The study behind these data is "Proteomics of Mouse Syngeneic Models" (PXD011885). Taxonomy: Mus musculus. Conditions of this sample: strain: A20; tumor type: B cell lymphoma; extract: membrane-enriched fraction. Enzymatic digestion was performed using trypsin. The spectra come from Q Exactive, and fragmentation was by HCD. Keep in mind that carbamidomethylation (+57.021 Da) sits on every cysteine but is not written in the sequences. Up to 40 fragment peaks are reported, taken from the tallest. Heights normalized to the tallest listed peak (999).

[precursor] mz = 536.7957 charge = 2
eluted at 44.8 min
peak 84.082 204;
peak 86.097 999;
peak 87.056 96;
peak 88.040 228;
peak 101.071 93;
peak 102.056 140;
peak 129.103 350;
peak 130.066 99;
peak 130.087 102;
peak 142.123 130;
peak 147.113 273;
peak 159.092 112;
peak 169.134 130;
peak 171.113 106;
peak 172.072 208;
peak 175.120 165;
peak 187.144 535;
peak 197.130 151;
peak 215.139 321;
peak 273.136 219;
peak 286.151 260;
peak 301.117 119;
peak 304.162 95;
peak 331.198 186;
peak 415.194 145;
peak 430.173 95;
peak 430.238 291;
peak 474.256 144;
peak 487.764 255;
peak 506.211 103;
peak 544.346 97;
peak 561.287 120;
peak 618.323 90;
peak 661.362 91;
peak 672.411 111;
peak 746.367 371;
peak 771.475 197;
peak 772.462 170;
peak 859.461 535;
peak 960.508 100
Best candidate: NGEVQNLAVK selected as M+1
Certainty: 75%
Not ruled out: NWEIAKPSK (prob. 20%)
The fragments do not clearly separate these candidates.
Precursor neutral mass: 1071.577 Da (M+1 peak)
Peak labels (first sequence):
K-NH3 immonium 84.082
L/I immonium 86.097
a1 87.056
Q immonium 101.071
E immonium 102.056
y1-H2O 129.103
y1-NH3 130.087
y1 147.113
b2 172.072
b3 301.117
y5 544.346
y6 672.411
y7 771.475